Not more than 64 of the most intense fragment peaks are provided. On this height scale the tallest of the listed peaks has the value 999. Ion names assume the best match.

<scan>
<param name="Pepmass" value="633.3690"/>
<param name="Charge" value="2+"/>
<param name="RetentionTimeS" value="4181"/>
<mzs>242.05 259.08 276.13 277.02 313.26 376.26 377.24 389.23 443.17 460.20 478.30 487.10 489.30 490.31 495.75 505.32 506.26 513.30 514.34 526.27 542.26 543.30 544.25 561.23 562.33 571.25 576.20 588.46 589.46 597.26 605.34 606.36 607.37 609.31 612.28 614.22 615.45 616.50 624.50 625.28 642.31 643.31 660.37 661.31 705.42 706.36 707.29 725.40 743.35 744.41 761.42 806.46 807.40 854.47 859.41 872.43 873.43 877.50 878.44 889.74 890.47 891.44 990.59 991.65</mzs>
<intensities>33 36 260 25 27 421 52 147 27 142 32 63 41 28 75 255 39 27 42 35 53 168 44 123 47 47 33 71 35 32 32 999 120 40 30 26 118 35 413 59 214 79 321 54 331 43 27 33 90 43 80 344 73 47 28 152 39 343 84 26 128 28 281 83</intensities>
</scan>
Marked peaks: {"259.08": "b2-NH3", "276.13": "b2", "376.26": "y1", "377.24": "y1 M+1", "389.23": "b3", "443.17": "b4-NH3", "460.20": "b4", "495.75": "y7++", "505.32": "y2", "506.26": "y2 M+1", "543.30": "b5-H2O", "561.23": "b5", "562.33": "b5 M+1", "606.36": "y3", "607.37": "y3 M+1", "624.50": "prec-H2O++", "642.31": "b6-H2O", "660.37": "b6", "661.31": "b6 M+1", "705.42": "y4", "706.36": "y4 M+1", "743.35": "b7-H2O", "761.42": "b7", "806.46": "y5", "807.40": "y5 M+1", "859.41": "y6-H2O", "872.43": "b8-H2O", "877.50": "y6", "878.44": "y6 M+1", "890.47": "b8", "891.44": "b8 M+1", "990.59": "y7", "991.65": "y7 M+1"}
Putative peptide: FQIATVTEK(tmt), probability 99%
Mass error: +0.4 ppm
Matched intensity: 82%
Backbone bonds with an ion: 7 of 8
Species: Homo sapiens
Neutral mass: 1264.723 Da
Order taken from the database: F1-Q2

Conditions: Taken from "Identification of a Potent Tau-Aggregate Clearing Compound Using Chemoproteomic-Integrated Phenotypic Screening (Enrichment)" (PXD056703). The sample comes from Homo sapiens. Enzyme used for proteolysis: trypsin. Spectra were recorded on Orbitrap Fusion Lumos using CID fragmentation. Expect fragment mass errors of up to 0.5 m/z.